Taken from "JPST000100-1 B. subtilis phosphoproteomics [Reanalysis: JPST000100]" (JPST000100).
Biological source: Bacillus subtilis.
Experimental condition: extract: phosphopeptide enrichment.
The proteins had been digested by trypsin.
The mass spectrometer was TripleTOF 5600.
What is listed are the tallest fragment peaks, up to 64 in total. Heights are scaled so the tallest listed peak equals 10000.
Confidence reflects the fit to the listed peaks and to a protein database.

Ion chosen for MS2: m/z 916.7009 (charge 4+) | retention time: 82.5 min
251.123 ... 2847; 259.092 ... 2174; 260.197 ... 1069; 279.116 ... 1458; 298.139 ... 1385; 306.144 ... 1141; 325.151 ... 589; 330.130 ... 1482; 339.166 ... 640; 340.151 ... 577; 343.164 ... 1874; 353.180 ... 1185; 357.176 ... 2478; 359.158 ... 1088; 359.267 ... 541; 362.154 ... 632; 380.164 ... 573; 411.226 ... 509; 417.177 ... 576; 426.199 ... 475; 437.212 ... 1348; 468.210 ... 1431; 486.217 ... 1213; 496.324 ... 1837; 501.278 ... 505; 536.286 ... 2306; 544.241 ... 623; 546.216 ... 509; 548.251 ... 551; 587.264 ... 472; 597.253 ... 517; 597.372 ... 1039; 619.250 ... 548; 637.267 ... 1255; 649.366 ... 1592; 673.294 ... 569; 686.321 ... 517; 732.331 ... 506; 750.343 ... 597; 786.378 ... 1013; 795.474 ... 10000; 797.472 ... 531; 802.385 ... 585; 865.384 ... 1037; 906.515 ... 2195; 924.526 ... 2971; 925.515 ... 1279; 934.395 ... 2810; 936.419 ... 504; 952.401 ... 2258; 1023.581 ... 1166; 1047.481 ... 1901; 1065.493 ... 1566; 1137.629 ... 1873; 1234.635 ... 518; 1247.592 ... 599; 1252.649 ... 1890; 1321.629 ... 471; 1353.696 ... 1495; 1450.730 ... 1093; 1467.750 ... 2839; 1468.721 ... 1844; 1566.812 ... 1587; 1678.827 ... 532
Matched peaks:
260.197	y2 +LK
359.267	y3 +V
496.324	y4 +H
597.372	y5 +T
795.474	y7 +PT
924.526	y8 +E
1023.581	y9 +V
1137.629	y10 +N
1252.649	y11 +D
1353.696	y12 +T
1467.750	y13 +N
1566.812	y14 +V
279.116	b2 +MF
380.164	b3 +T
637.267	b5 +EQ
750.343	b6 +L
865.384	b7 +D
952.401	b8 +S
1065.493	b9 +I
906.515	y8-H2O
1234.635	y11-H2O
1450.730	y13-NH3
1678.827	y15-NH3
362.154	b3-H2O
619.250	b5-H2O
732.331	b6-H2O
934.395	b8-H2O
1047.481	b9-H2O
1247.592	b11-H2O
251.123	a2
259.092	internal EE
306.144	internal SFA
325.151	internal NEV-H2O
330.130	internal AEE
343.164	internal NEV
357.176	internal QLD
359.158	internal TEQ
437.212	internal PTTH
486.217	internal EQLD
536.286	internal PTTHV
649.366	internal PTTHVL
Match: MFTEQLDSIISFAEELNEVNTDNVEPTTHVLK
ID confidence: very high
Other possibilities: n/a
Monoisotopic mass: 3662.7662 Da
Mass error: +2.3 ppm
Explained intensity: 80%
Protein: Glutamyl-tRNA(Gln) amidotransferase subunit C (gatC, O06492)
Organism: Bacillus subtilis